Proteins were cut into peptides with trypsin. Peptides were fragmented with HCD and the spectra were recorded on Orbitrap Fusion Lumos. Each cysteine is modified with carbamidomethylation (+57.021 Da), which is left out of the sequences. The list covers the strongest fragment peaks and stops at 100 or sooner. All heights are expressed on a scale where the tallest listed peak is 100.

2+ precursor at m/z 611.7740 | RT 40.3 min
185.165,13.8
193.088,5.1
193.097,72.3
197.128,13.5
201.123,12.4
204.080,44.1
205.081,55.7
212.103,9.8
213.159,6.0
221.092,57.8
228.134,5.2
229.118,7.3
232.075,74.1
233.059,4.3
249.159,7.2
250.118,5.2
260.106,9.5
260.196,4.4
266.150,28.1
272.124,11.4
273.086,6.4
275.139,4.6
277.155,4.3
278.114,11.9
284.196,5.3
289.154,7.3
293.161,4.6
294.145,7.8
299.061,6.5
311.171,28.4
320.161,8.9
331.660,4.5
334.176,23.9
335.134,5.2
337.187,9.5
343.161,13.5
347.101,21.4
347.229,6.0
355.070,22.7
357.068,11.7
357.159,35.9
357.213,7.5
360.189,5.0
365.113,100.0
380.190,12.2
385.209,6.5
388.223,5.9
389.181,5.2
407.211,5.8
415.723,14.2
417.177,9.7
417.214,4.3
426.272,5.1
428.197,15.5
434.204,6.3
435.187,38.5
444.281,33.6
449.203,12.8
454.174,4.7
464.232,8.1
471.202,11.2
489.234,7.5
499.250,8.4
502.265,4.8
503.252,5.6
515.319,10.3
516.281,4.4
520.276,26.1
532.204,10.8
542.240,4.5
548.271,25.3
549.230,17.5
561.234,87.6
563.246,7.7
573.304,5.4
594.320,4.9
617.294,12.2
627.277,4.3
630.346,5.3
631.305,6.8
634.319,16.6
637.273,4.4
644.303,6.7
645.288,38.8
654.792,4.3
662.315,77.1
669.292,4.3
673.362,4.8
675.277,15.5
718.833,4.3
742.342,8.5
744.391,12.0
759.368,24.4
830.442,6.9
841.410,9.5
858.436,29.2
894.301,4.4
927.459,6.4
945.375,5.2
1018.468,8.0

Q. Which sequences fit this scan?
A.
1) YGVDINPVCAD (0.99)

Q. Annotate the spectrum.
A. 205.081 y2+, 365.113 y3+, 561.234 y5+, 675.277 y6+, 221.092 b2+, 320.161 b3+, 435.187 b4+, 548.271 b5+, 662.315 b6+, 759.368 b7+, 858.436 b8+, 1018.468 b9+, 347.101 y3-H2O+, 417.177 b4-H2O+, 644.303 b6-H2O+, 645.288 b6-NH3+, 742.342 b7-NH3+, 841.410 b8-NH3+, 193.097 a2+, 520.276 a5+, 634.319 a6+, 830.442 a8+, 197.128 internal PV, 201.123 internal DI-CO, 204.080 internal CA-CO, 212.103 internal NP, 228.134 internal IN, 229.118 internal DI, 232.075 internal CA, 260.106 internal VC, 272.124 internal GVD, 311.171 internal NPV, 343.161 internal DIN, 357.159 internal PVC, 385.209 internal GVDI, 428.197 internal PVCA, 471.202 internal NPVC